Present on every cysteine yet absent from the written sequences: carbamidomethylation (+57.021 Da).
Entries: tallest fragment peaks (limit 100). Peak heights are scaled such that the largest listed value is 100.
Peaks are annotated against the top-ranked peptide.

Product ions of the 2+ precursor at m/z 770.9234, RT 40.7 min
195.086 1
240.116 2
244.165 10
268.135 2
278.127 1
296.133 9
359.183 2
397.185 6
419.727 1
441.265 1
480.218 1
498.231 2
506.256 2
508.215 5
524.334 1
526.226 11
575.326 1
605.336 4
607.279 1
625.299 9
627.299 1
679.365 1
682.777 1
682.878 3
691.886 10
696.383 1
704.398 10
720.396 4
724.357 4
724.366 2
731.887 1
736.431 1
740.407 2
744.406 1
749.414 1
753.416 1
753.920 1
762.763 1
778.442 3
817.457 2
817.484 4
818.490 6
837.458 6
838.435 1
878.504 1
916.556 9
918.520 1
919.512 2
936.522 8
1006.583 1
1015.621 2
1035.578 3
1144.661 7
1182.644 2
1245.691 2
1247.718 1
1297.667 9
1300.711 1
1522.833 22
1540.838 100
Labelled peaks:
m/z 244.165: y_2 +PK
m/z 506.256: y_4 +FD
m/z 605.336: y_5 +V
m/z 704.398: y_6 +V
m/z 817.484: y_7 +L
m/z 916.556: y_8 +V
m/z 1015.621: y_9 +V
m/z 1144.661: y_10 +E
m/z 1245.691: y_11 +T
m/z 691.886: y_12^2+ +H
m/z 720.396: y_13^2+ +G
m/z 296.133: b_3 +TGH
m/z 397.185: b_4 +T
m/z 526.226: b_5 +E
m/z 625.299: b_6 +V
m/z 724.366: b_7 +V
m/z 837.458: b_8 +L
m/z 936.522: b_9 +V
m/z 1035.578: b_10 +V
m/z 1182.644: b_11 +F
m/z 1297.667: b_12 +D
m/z 682.878: y_12-H2O^2+
m/z 278.127: b_3-H2O
m/z 508.215: b_5-H2O
m/z 607.279: b_6-H2O
m/z 918.520: b_9-H2O
m/z 268.135: a_3
m/z 498.231: a_5
m/z 1540.838: p
m/z 195.086: internal GH
Suggested sequence: TGHTEVVLVVFDPK
P(correct): 99%
Calculated mass: 1539.8297 Da; Protein match: Peptide methionine sulfoxide reductase MsrA 1 (msrA1, Q9A9I6); Location: 93-106; Organism: Caulobacter vibrioides; Measured neutral mass: 1539.832 Da

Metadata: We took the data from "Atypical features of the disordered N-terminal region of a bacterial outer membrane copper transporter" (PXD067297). Sample organism: Caulobacter vibrioides NA1000. Sample details: strain: NA1000; medium: PYE. Protease for the digest: trypsin. Instrument used: timsTOF Pro.